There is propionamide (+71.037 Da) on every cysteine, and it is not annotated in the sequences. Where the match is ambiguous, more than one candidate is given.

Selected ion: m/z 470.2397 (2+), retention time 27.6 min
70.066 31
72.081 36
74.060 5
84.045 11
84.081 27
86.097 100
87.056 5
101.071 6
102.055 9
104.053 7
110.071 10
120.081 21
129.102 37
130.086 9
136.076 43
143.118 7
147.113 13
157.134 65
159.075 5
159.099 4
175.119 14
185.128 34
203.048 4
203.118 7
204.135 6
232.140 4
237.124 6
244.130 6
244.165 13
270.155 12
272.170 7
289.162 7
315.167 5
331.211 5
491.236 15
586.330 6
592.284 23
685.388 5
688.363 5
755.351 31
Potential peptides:
1) AIYTAMNR [99%]
Modifications: none | Theoretical neutral mass: 938.4644 Da | Stretches of unproven order: A1-I2, A5-M6
Fragment ions:
74.060  imm(T)
86.097  imm(L/I)
87.056  imm(N)
104.053  imm(M)
136.076  imm(Y)
157.134  a2
175.119  y1
185.128  b2
289.162  y2
491.236  y4
592.284  y5
755.351  y6

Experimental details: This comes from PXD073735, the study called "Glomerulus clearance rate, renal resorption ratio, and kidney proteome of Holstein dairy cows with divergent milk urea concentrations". Origin (species): Bos taurus. The sample: strain: German Holstein; material: kidney cortex and medulla; medium: total mixed ration, 15% crude protein. The protease used was trypsin. Instrument: Q Exactive HF.